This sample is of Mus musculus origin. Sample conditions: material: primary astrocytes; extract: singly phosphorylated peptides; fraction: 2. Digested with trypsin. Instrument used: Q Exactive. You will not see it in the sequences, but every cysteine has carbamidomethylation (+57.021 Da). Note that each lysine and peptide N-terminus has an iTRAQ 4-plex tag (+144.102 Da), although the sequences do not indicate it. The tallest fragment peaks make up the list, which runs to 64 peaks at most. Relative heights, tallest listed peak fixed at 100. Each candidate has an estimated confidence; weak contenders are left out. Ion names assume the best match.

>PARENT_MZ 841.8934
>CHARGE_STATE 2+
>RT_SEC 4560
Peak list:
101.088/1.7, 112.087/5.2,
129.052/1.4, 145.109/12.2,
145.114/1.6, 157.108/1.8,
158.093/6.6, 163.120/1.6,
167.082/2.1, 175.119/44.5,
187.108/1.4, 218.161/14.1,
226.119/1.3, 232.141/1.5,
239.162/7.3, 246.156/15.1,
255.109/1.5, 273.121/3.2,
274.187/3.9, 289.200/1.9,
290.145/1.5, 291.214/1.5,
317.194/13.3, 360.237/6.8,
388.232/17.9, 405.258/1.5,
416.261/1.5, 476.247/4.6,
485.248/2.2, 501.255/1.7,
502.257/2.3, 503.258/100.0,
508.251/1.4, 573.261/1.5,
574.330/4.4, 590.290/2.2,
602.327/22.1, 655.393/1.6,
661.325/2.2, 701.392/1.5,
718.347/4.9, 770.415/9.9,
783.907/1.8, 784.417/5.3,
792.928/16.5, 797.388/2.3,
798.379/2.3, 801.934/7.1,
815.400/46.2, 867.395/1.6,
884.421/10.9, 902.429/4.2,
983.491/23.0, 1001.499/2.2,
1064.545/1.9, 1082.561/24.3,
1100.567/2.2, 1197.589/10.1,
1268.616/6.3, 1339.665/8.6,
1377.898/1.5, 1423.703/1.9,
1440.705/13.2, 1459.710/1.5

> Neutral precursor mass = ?
1681.772 Da, the result of (m/z minus 1.00728) times 2.

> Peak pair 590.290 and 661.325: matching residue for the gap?
A difference of 71.035 is observed; it matches alanine (A), residue mass 71.037.

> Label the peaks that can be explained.
y1 (175.119), y2 (290.145), y4 (476.247), y5 (590.290), y6 (661.325), y7 (718.347), y8 (815.400), b1 (246.156), b2 (317.194), b3 (388.232), b4 (503.258), b5 (602.327), b6 (701.392), y1-18 (157.108), y1-17 (158.093), y2-17 (273.121), y5-17 (573.261), y8-18 (797.388), y8-17 (798.379), y9-98 (884.421), y10-98 (983.491), y11-98 (1082.561), y12-98 (1197.589), y13-98 (1268.616), y14-98 (1339.665), b4-18 (485.248), b7-98 (770.415), a1 (218.161), a2 (289.200), a3 (360.237), a5 (574.330), internal-SV (187.108), internal-PGA (226.119), Imm-R-17 (112.087), intact tag (145.109)

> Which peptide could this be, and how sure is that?
TAADVVS[+79.9663]PGANSVDR
Chance of being right: 99%

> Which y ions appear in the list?
y1, y2, y4, y5, y6, y7 and y8.